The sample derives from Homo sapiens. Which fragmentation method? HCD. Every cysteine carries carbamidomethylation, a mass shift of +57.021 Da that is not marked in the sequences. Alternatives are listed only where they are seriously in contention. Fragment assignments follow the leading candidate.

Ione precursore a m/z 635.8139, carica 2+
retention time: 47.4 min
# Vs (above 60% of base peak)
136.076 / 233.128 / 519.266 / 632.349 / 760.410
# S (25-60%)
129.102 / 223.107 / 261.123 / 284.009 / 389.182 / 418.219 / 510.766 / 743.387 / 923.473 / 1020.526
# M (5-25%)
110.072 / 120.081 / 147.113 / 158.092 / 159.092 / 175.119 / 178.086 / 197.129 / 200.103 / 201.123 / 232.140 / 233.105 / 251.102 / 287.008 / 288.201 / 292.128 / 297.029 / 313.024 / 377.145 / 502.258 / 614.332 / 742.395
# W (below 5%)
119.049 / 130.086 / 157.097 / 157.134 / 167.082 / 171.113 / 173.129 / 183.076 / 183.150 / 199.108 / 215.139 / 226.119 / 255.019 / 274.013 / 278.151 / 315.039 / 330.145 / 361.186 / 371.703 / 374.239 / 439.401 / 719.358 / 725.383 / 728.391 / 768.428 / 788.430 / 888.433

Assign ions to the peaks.
y1 (175.119), y2 (232.140), y3 (418.219), y4 (519.266), y5 (632.349), y6 (760.410), y7 (923.473), y8 (1020.526), y8 2+ (510.766), b2 (251.102), y1-NH3 (158.092), y6-H2O (742.395), y6-NH3 (743.387), y6-H2O 2+ (371.703), y8-NH3 2+ (502.258), b3-H2O (330.145), a2 (223.107), internal LT-H2O (197.129), internal LT (215.139), internal PY-CO (233.128), internal PY (261.123), internal YQ (292.128), internal PYQ (389.182), Imm-Y (136.076), Imm-W (159.092)

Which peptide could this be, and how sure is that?
YSPYQLTWGR (99%)